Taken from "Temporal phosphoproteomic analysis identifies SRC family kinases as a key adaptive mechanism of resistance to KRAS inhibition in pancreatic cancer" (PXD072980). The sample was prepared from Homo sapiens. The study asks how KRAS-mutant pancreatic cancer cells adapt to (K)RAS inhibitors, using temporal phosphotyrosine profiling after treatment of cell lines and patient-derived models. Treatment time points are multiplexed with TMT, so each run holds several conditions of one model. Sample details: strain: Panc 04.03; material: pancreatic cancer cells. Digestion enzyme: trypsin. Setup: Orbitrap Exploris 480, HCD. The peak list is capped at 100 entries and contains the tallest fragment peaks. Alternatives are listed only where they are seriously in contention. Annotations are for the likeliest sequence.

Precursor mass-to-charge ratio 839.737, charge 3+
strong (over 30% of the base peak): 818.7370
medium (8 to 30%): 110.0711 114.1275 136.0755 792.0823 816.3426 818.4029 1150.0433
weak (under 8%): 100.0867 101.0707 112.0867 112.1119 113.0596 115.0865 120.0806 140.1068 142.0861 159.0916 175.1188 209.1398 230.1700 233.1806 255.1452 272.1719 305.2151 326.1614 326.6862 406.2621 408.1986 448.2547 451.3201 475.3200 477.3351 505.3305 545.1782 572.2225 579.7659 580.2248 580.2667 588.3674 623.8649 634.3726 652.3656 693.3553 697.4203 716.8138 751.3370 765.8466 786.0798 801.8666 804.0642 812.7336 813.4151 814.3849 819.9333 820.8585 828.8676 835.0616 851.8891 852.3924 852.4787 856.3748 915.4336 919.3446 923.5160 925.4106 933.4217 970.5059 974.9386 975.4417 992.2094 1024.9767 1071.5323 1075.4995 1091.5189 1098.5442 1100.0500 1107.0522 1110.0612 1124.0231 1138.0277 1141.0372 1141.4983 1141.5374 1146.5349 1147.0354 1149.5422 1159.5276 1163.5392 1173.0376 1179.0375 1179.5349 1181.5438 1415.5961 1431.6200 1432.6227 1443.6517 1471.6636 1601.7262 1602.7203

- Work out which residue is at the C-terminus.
  Arginine (R)

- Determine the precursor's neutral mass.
  Multiplying (m/z − 1.00728) by 3 gives a neutral mass of 2516.189 Da.

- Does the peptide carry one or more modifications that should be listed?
  Yes, the peptide carries a TMTpro tag on the N-terminus, oxidation on M3 and phosphorylation on Y16.

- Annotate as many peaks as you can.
  112.09 immonium R-NH3, 120.08 immonium F, 136.08 immonium Y, 159.09 immonium W, 175.12 y(1), 255.15 y(2)-NH3, 272.17 y(2), 305.22 intact tag, 406.26 b(1), 477.34 a(2), 505.33 b(2), 572.22 y(4), 579.77 y(8)++, 588.37 b(3)-CH4SO, 652.37 b(3), 765.85 y(12)++, 816.34 y(6), 818.40 precursor-CH4SO+++, 851.89 y(14)++, 852.39 y(14)++ isotope, 852.48 b(5)-CH4SO, 923.52 b(6)-CH4SO, 933.42 y(15)++, 1141.50 y(8)-NH3, 1163.54 b(17)-NH3++, 1431.62 y(11), 1432.62 y(11) isotope, 1601.73 y(13), 1602.72 y(13) isotope

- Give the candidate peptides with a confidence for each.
  * [TMTpro]-TVM[Oxidation]YTAVGSEWRPFGY[Phospho]PR [99%]

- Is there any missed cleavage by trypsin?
  Missed cleavages: none.

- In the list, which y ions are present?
  y1, y2, y4, y6, y8, y11, y12, y13, y14 and y15.